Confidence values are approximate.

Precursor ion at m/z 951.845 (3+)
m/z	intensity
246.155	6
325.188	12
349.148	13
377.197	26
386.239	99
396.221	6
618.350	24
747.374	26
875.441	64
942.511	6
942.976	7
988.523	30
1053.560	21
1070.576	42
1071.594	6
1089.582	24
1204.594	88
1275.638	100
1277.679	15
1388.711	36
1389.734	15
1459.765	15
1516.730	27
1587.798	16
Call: QDGKISLSLQPVGAALADTLQEQIMAR - 0.50; else QDGKLSLSLQPVGAALADTLQEQIMAR - 0.50
Measured neutral mass: 2852.513 Da
Ions assigned for the first candidate: y2 = 246.155; y3 = 377.197; y5 = 618.350; y6 = 747.374; y7 = 875.441; y8 = 988.523; y9 = 1089.582; y10 = 1204.594; y11 = 1275.638; y12 = 1388.711; y13 = 1459.765; y15 = 1587.798; b9 = 942.511; b10 = 1070.576; b10-NH3 = 1053.560; internal QPV = 325.188; internal GKIS = 386.239; internal PVGAA = 396.221

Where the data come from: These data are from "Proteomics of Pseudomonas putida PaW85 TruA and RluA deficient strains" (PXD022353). In terms of species, the sample is from Pseudomonas putida KT2440. Conditions of this sample: strain: PaW85 (KT2440 isogenic); material: whole cells; genotype: truA deletion; medium: M9 glucose + casamino acids; time: mid-log phase. Cleavage enzyme: trypsin. Data were collected on LTQ Orbitrap XL.